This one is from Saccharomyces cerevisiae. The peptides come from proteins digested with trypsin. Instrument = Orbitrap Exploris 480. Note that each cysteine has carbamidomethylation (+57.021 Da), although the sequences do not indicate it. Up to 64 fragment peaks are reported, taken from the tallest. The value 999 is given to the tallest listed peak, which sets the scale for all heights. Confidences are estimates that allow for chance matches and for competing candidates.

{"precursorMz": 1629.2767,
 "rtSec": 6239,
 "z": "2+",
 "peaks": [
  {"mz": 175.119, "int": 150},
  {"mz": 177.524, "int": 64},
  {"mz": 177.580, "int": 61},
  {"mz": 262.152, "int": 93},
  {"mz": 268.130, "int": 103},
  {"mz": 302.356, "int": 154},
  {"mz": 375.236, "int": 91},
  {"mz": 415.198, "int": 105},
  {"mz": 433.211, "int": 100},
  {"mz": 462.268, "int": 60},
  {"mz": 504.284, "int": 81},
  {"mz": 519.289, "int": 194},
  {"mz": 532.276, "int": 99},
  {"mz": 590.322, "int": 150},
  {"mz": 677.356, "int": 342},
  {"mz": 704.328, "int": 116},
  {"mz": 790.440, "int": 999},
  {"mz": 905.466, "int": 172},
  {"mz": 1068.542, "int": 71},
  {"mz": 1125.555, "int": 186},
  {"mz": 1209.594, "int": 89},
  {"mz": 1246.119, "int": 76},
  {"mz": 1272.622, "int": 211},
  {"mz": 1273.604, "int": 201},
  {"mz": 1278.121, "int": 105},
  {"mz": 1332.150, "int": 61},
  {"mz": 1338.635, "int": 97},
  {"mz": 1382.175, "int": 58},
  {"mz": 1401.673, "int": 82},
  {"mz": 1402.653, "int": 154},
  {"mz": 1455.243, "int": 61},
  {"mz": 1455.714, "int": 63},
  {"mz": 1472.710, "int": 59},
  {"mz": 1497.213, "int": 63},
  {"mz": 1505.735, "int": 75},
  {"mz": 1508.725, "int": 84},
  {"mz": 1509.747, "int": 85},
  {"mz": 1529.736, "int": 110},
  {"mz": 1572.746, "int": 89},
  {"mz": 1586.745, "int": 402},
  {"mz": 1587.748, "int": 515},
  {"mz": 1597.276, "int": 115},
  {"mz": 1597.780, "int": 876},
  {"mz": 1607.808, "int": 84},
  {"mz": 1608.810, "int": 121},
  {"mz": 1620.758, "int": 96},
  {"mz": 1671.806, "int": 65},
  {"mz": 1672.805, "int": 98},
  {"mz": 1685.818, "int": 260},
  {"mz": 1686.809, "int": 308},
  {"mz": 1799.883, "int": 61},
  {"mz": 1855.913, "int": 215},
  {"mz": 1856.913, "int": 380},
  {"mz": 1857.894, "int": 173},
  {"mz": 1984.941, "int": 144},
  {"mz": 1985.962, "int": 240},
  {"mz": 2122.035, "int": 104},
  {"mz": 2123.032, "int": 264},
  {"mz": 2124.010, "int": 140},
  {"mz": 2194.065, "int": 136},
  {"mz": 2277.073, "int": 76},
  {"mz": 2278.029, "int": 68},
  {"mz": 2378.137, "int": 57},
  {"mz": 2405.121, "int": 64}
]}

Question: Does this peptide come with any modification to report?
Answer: Yes, list oxidation on M10.

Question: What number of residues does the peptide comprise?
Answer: 32 residues long.

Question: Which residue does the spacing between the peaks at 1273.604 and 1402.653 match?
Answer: The interval measures 129.049 and matches glutamate (E), residue mass 129.043.

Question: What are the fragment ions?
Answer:
m/z 790.440: y_8
m/z 1587.748: y_16 M+1
m/z 1586.745: y_16
m/z 1856.913: b_19
m/z 677.356: y_7
m/z 1686.809: y_17 M+1
m/z 1685.818: y_17
m/z 1985.962: b_20
m/z 1855.913: y_19
m/z 1272.622: y_12
m/z 1273.604: b_12
m/z 519.289: y_5
m/z 1125.555: y_11
m/z 905.466: y_9
m/z 1402.653: b_13
m/z 590.322: y_6
m/z 175.119: y_1
m/z 1984.941: y_20
m/z 1608.810: b_16-CH4SO M+1
m/z 704.328: b_7
m/z 1597.276: prec-CH4SO²⁺
m/z 1529.736: y_15
m/z 415.198: b_4-H2O
m/z 2122.035: y_21
m/z 268.130: b_3-H2O
m/z 433.211: b_4
m/z 532.276: b_5
m/z 1672.805: b_16 M+1
m/z 1338.635: b_13-CH4SO
m/z 1620.758: prec-NH3²⁺
m/z 262.152: y_2
m/z 375.236: y_3
m/z 1209.594: b_12-CH4SO
m/z 1572.746: b_15
m/z 1607.808: b_16-CH4SO
m/z 1401.673: y_13
m/z 504.284: a_5
m/z 1068.542: y_10
m/z 1671.806: b_16
m/z 462.268: y_4
m/z 1472.710: y_14

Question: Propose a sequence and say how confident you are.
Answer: SPTFVGDLTM[Oxidation]AHEGIVGGAEFGYDISAGSISR
Confidence in the match: 99%